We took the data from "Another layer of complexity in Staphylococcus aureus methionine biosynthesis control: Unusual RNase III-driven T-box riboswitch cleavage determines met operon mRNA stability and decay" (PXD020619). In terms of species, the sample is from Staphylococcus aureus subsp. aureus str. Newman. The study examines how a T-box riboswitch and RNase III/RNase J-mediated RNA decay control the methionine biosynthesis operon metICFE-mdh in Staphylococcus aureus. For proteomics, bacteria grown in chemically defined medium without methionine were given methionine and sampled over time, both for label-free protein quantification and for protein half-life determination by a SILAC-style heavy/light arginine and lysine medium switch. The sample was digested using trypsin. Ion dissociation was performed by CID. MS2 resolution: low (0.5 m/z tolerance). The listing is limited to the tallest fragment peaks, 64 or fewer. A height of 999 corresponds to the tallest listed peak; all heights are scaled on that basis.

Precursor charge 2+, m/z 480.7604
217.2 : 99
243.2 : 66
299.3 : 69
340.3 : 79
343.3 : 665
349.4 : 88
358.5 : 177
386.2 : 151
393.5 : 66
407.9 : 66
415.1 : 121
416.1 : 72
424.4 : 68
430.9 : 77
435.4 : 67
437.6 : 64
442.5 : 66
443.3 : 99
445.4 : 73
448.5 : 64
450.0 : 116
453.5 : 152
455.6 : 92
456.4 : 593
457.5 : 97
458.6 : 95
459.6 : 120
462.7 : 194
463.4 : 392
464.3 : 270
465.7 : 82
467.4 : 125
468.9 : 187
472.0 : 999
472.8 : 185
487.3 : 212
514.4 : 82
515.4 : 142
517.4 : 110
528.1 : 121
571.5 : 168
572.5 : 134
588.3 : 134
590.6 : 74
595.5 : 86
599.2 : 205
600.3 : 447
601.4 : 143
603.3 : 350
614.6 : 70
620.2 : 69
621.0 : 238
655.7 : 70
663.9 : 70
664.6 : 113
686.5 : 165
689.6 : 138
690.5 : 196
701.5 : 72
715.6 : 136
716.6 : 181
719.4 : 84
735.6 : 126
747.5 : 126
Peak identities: 343.3 [y3+ +TSK[Label:13C(6)15N(2)]]; 456.4 [y4+ +I]; 603.3 [y5+ +F]; 716.6 [y6+ +L]; 719.4 [b6+]; 340.3 [b3-H2O+]; 487.3 [b4-H2O+]; 600.3 [b5-H2O+]; 701.5 [b6-H2O+]; 217.2 [a2+]; 472.0 [precursor-H2O++]; 457.5 [y4+ isotope]; 601.4 [b5-H2O+ isotope]
Proposed sequence: EDLFITSK[Label:13C(6)15N(2)] [0.99]
Matched intensity: 39% | Bonds covered: 5 of 7 | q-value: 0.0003 | Protein: Oxidoreductase (NWMN_1678, A0A0H3KH77) | Residues: 71-78 | Neutral mass: 959.506 Da